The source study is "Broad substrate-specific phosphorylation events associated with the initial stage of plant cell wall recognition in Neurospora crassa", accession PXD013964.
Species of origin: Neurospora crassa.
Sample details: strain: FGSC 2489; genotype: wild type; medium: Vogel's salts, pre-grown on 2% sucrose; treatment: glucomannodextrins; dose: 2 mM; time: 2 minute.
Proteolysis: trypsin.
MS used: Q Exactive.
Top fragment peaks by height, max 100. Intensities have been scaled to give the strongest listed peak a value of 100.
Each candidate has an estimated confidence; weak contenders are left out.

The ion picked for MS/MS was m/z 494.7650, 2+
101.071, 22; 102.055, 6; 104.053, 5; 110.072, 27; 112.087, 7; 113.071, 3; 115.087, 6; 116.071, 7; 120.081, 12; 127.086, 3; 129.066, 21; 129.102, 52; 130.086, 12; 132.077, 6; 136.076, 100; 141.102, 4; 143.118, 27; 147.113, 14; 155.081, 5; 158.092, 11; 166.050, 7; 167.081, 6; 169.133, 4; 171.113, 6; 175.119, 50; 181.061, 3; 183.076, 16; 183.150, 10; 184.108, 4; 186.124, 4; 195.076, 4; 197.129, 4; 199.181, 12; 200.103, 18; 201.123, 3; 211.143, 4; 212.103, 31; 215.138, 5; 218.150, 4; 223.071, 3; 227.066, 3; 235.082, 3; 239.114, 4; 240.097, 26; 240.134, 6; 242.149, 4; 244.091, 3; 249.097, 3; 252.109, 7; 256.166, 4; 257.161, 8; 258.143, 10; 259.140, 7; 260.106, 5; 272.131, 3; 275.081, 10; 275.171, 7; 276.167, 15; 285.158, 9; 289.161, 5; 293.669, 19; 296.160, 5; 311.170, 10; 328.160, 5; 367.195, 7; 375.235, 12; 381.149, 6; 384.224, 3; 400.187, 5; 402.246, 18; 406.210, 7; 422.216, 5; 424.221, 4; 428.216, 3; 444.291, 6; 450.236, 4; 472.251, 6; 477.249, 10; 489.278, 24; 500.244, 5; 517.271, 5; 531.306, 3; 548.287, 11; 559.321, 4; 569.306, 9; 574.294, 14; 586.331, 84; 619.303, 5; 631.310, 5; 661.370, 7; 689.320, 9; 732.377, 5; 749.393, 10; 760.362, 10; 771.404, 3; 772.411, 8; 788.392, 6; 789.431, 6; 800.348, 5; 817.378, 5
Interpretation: AQQLAAMQK
How sure: good, 90%
Not ruled out: n/a
Precursor mass error: -1.7 ppm | Explained intensity: 20% | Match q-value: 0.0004 | Source protein: Signal recognition particle 54 kDa protein (NCU09696, Q1K6J6) | Position in protein: 450-458 | Species: Neurospora crassa | Measured neutral mass: 987.515 Da
Assignments: 147.113 -> y1, 275.171 -> y2, 406.210 -> y3, 477.249 -> y4, 548.287 -> y5, 661.370 -> y6, 789.431 -> y7, 200.103 -> b2, 328.160 -> b3, 129.102 -> y1-H2O, 130.086 -> y1-NH3, 257.161 -> y2-H2O, 258.143 -> y2-NH3, 183.076 -> b2-NH3, 424.221 -> b4-NH3, 101.071 -> Q immonium, 104.053 -> M immonium